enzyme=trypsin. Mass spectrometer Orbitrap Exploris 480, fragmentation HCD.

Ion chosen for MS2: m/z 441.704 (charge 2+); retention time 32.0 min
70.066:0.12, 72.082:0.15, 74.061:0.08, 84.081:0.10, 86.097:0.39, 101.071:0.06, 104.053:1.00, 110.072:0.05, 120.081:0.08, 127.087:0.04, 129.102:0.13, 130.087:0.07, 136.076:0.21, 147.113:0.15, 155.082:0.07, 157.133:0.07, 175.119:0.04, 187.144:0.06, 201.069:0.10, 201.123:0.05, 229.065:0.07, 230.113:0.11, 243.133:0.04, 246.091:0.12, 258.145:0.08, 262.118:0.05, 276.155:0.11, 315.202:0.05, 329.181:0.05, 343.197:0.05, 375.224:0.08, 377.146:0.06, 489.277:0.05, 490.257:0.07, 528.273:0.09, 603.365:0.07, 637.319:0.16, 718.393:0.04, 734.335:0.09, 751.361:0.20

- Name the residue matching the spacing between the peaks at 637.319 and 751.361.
  Observed 114.042, residue mass 114.043, matched to asparagine (N).

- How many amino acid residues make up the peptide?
  It contains 7 residues.

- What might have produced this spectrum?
  MNFDVEK
How sure: 0.99

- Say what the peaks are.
  - 104.053: Imm-M
- 751.361: y6+
- 637.319: y5+
- 72.082: Imm-V
- 147.113: y1+
- 129.102: y1-H2O+
- 246.091: b2+
- 276.155: y2+
- 84.081: Imm-K-NH3
- 734.335: y6-NH3+
- 375.224: y3+
- 258.145: y2-H2O+
- 120.081: Imm-F
- 130.087: y1-NH3+
- 229.065: b2-NH3+
- 377.146: internal NFD
- 262.118: internal NF

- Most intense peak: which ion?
  What appears at m/z 104.053 is Imm-M, namely the immonium ion of methionine.

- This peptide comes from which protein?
  Cysteine desulfurase (Pden_3970, A1B942), residues 1 to 7.

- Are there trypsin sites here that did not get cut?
  No missed sites.

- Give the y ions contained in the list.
  y1, y2, y3, y5 and y6.